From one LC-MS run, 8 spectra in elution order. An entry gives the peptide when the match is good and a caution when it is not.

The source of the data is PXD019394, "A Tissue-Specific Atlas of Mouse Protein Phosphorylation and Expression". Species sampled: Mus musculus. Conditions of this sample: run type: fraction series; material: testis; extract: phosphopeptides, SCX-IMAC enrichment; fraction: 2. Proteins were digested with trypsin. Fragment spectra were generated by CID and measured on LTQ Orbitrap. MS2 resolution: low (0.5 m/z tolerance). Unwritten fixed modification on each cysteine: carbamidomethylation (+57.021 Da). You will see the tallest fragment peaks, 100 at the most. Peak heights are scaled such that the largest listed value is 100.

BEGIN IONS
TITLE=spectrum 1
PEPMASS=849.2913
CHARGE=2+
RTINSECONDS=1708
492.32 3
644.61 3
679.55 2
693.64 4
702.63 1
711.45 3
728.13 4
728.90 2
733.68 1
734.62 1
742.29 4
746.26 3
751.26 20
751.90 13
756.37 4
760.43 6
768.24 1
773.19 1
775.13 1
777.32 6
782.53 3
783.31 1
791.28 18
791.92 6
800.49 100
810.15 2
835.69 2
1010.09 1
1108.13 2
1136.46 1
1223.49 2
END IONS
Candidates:
1. SGS(+79.97)YSGRS(+79.97)PS(+79.97)PYGR: 60%
2. S(+79.97)GSYSGRS(+79.97)PS(+79.97)PYGR: 5%
3. SGSY(+79.97)SGRS(+79.97)PS(+79.97)PYGR: 5%
4. anything else: 30%
Positional isomers that this scan does not fully resolve.
Measured neutral mass: 1696.568 Da
What each peak is for the leading candidate: y4 = 492.32 | y6 = 756.37 | y12(2+) = 777.32 | precursor-98(2+) = 800.49

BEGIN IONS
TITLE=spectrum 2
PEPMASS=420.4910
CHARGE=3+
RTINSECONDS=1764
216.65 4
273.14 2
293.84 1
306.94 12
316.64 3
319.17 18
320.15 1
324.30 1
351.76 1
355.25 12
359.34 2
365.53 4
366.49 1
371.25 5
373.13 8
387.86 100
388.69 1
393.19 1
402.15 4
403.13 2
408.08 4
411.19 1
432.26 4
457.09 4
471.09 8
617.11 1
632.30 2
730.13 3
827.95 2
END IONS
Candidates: no confident match
Measured neutral mass: 1258.451 Da

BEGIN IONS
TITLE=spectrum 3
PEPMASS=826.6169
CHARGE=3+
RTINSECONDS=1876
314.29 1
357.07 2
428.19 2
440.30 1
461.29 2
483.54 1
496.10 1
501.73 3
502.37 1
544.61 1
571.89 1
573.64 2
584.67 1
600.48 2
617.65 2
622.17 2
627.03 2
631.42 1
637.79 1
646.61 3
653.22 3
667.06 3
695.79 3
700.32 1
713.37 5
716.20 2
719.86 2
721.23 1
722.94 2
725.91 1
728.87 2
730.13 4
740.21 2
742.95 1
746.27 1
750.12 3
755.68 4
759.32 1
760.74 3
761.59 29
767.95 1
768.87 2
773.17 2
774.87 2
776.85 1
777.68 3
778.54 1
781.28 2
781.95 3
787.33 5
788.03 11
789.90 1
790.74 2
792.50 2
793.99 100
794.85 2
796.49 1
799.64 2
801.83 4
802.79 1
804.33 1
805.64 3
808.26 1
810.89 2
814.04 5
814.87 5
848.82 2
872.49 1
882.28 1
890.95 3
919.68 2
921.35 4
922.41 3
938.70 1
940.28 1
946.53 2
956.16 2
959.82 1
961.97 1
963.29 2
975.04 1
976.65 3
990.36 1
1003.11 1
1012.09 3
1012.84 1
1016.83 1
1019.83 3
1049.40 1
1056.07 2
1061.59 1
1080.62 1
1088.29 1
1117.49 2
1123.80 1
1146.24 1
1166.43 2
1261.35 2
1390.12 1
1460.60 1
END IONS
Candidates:
1. SGS(+79.97)EDEM(+15.99)KDADES(+79.97)PGS(+79.97)GDAPLK: 50%
2. S(+79.97)GSEDEM(+15.99)KDADES(+79.97)PGS(+79.97)GDAPLK: 45%
Positional isomers that this scan does not fully resolve.
Measured neutral mass: 2476.829 Da
What each peak is for the leading candidate: y4 = 428.19 | y9 = 921.35 | y9(2+) = 461.29 | b12(2+) = 695.79 | y13-98(2+) = 653.22 | b12-98(2+) = 646.61 | b13-98(2+) = 730.13 | b16-98(2+) = 890.95 | b18-98(2+) = 976.65 | b21-98(2+) = 1117.49 | precursor-98(3+) = 793.99

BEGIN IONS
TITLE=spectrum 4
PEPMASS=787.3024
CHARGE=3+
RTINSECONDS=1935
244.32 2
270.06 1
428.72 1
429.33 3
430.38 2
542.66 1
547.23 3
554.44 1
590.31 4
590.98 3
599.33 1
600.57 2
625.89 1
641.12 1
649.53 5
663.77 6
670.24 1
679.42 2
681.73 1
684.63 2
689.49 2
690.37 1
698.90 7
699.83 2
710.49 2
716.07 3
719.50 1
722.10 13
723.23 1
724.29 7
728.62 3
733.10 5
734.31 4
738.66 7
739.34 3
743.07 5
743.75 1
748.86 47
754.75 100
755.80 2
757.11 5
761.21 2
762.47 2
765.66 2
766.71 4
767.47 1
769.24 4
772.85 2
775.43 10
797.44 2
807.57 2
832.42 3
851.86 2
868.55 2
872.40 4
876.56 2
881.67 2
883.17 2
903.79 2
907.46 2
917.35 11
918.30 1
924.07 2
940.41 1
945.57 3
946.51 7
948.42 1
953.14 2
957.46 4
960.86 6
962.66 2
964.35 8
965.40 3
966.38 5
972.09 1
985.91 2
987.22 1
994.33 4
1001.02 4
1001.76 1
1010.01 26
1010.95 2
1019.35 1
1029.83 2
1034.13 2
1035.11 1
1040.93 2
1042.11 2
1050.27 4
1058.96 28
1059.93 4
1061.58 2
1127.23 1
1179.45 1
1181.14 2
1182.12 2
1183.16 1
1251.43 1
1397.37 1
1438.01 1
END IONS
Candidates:
1. RLS(+79.97)GDS(+79.97)EEM(+15.99)SQS(+79.97)PTGLGQPK: 90%
Intensity explained: 47%; Measured neutral mass: 2358.885 Da; Order not fixed by the main ion series: R1-D5, S6-E7, S10-Q11, P13-L16, G17-Q18, P19-K20
What each peak is: y2 = 244.32 | y4 = 429.33 | y8 = 797.44 | y9 = 964.35 | y11(2+) = 590.31 | y12(2+) = 663.77 | y13(2+) = 728.62 | y15(2+) = 876.56 | b8 = 1034.13 | b11(2+) = 698.90 | b16(2+) = 966.38 | b18(2+) = 1058.96 | b12-98(2+) = 733.10 | b14-98(2+) = 832.42 | b16-98(2+) = 917.35 | b18-98(2+) = 1010.01 | precursor-98(3+) = 754.75 | y9 isotope = 965.40 | b8 isotope = 1035.11

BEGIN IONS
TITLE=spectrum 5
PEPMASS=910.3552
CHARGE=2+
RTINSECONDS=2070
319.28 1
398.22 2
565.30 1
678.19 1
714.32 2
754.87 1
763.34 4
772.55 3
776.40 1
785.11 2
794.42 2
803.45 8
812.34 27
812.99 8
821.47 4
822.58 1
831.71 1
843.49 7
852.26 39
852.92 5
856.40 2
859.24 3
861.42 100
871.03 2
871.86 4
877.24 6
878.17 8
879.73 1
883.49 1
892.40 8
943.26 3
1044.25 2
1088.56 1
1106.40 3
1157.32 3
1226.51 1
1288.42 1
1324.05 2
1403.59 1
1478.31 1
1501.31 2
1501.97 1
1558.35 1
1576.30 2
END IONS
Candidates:
1. SRT(+79.97)AS(+79.97)LTSAAS(+79.97)IDGSR: 50%
2. S(+79.97)RTAS(+79.97)LTSAAS(+79.97)IDGSR: 40%
Positional isomers that this scan does not fully resolve.
Measured neutral mass: 1818.696 Da
What each peak is for the leading candidate: y6 = 714.32 | y7 = 785.11 | y9 = 943.26 | y10 = 1044.25 | y11 = 1157.32 | b7 = 877.24 | b10 = 1106.40 | b13 = 1501.31 | y12-98 = 1226.51 | y14-98 = 1478.31 | b4-98 = 398.22 | b6-98 = 678.19 | b7-18 = 859.24 | b12-98 = 1288.42 | precursor-98(2+) = 861.42

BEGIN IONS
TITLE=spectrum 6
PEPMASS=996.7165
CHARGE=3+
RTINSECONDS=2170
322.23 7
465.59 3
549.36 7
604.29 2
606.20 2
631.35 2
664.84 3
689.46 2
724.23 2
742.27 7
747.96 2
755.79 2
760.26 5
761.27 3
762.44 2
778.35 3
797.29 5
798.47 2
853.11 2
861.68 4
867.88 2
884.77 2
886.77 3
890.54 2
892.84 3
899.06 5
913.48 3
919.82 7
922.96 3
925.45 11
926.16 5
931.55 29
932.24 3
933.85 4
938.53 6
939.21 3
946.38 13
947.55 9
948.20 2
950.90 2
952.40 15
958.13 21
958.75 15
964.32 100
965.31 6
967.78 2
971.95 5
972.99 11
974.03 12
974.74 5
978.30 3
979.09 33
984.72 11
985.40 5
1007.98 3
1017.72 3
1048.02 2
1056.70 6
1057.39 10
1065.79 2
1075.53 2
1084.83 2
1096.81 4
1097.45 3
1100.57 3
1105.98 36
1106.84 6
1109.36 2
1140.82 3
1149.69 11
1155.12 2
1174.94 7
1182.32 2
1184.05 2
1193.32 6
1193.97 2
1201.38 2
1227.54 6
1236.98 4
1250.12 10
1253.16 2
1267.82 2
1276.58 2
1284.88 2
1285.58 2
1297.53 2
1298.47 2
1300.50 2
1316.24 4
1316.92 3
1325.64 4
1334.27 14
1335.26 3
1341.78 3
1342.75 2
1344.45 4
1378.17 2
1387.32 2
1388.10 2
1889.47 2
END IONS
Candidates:
1. VDSSTNSSPS(+79.97)PQQS(+79.97)ESLS(+79.97)PAHTSDFR: 65%
2. VDSSTNSSPS(+79.97)PQQSES(+79.97)LS(+79.97)PAHTSDFR: 30%
Positional isomers that this scan does not fully resolve.
Measured neutral mass: 2987.128 Da
What each peak is for the leading candidate: y2 = 322.23 | y9 = 1097.45 | y9(2+) = 549.36 | y16(2+) = 974.03 | y17(2+) = 1057.39 | y18(2+) = 1105.98 | y19(2+) = 1149.69 | y21(2+) = 1250.12 | y22(2+) = 1300.50 | b6 = 604.29 | b8 = 778.35 | b17(2+) = 946.38 | b23(2+) = 1276.58 | b24(2+) = 1334.27 | y8-17 = 913.48 | y12-98(2+) = 664.84 | y19-98(2+) = 1100.57 | b8-18 = 760.26 | b23-98(2+) = 1227.54 | b24-98(2+) = 1284.88 | y15(2+) or y24(3+) = 925.45 | y25-18(3+) or y25-17(3+) = 958.13 | precursor-98(3+) = 964.32

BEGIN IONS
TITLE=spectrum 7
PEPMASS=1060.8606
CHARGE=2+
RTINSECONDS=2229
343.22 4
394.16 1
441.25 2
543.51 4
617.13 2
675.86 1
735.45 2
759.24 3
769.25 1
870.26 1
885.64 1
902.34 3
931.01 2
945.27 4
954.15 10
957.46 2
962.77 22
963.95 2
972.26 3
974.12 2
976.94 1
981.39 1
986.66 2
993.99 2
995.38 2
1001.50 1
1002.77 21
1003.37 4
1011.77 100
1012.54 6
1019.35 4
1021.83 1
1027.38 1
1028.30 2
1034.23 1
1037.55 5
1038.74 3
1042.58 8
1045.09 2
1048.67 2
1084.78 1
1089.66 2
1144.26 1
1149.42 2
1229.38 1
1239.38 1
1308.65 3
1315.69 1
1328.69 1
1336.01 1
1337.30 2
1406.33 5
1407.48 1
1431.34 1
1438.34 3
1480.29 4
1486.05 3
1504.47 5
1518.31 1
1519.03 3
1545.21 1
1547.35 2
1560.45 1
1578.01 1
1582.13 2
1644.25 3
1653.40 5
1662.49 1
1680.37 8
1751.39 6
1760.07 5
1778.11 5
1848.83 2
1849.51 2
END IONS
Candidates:
1. MNEEIS(+79.97)S(+79.97)DS(+79.97)ESESLAPR: 70%
2. MNEEIS(+79.97)S(+79.97)DSES(+79.97)ESLAPR: 15%
3. MNEEIS(+79.97)SDS(+79.97)ES(+79.97)ESLAPR: 10%
Positional isomers that this scan does not fully resolve.
Measured neutral mass: 2119.707 Da
What each peak is for the leading candidate: y3 = 343.22 | y5 = 543.51 | y7 = 759.24 | y11 = 1337.30 | y12 = 1504.47 | y16(2+) = 995.38 | b5 = 617.13 | y9-98 = 957.46 | y9-18 = 1037.55 | y12-98 = 1406.33 | b12-98 = 1480.29 | b14-98 = 1680.37 | b15-98 = 1751.39 | b16-98 = 1848.83 | precursor-98(2+) = 1011.77 | y9-18 isotope = 1038.74 | y12-98 isotope = 1407.48

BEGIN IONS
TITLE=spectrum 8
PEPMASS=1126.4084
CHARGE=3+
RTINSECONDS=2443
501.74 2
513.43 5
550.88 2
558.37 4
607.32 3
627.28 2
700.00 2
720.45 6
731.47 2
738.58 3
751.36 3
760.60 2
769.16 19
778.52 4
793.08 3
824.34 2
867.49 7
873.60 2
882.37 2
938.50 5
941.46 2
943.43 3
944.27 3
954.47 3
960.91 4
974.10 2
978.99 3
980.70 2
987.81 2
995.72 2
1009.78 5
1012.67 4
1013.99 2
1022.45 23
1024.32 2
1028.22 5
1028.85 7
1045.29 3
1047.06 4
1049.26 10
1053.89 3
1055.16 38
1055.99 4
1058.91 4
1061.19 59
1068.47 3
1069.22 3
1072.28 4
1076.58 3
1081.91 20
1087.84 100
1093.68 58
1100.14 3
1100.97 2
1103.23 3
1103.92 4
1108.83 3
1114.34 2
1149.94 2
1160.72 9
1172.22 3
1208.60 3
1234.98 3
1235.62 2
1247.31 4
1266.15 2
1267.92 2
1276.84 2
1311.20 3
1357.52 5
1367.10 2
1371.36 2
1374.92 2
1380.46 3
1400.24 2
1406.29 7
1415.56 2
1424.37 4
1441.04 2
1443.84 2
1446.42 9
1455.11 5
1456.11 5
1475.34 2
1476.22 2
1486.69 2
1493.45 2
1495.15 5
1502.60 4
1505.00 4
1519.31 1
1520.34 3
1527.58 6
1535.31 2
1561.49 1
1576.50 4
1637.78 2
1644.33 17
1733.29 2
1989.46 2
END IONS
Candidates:
1. GPAGSPCEEGDDVEEDGT(+79.97)S(+79.97)DLRDEASS(+79.97)VTR: 35%
2. GPAGSPCEEGDDVEEDGT(+79.97)S(+79.97)DLRDEAS(+79.97)SVTR: 35%
3. GPAGSPCEEGDDVEEDGT(+79.97)S(+79.97)DLRDEASSVT(+79.97)R: 10%
4. anything else: 20%
Positional isomers that this scan does not fully resolve.
Measured neutral mass: 3376.203 Da
What each peak is for the leading candidate: y17(2+) = 1053.89 | y19(2+) = 1160.72 | y27(2+) = 1576.50 | b16 = 1644.33 | y10-98(2+) = 558.37 | y27-98(2+) = 1527.58 | precursor-98(3+) = 1093.68